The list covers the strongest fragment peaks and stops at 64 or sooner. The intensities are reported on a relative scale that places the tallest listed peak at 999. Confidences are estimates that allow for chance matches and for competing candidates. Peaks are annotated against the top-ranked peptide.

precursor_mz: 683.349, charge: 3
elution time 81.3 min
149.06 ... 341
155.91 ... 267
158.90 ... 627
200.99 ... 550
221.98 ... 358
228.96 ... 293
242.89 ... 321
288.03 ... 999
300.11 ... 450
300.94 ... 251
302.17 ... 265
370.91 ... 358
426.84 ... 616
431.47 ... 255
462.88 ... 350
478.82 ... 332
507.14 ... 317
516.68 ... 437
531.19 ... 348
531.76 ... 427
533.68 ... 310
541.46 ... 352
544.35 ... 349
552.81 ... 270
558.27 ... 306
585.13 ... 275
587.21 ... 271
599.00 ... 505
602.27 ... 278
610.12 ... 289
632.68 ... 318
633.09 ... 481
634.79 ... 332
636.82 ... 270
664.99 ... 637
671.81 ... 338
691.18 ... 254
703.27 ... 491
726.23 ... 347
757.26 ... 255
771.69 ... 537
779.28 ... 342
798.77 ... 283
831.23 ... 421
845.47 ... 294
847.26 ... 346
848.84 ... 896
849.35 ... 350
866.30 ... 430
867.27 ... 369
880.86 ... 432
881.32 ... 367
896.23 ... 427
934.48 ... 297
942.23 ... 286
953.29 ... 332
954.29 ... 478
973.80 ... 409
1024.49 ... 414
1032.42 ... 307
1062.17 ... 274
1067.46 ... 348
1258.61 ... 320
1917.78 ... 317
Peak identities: [(158.90, "b2"), (288.03, "b3"), (531.76, "y9²⁺"), (544.35, "y4"), (634.79, "b17³⁺"), (691.18, "y5"), (771.69, "y13²⁺"), (845.47, "y14²⁺"), (847.26, "y7"), (880.86, "y15²⁺"), (973.80, "y17²⁺"), (1258.61, "b12")]
Putative IDs:
1) TGEAFERPVTLGVM[Oxidation]HM[Oxidation]LK - high, 99%
Modifications: oxidation on M14 and oxidation on M16; Share of listed intensity explained: 22%; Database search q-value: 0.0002; Protein match: DNA-directed RNA polymerase subunit beta (rpoB, Q0K606); Organism: Cupriavidus necator; Observed mass: 2047.025 Da; Order taken from the database: E6-V9, T10-L11, H15-L17

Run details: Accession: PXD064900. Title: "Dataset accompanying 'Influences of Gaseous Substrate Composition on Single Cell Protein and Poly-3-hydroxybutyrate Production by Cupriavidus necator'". Sample: Cupriavidus necator H16. The sample: strain: H16 (ATCC 17699); material: cell pellet; medium: defined minimal medium DSM 55 modified. The protein sample was treated with trypsin for digestion. The instrument used was Orbitrap Fusion Lumos. Fragment masses are of low resolution, good to about 0.5 m/z.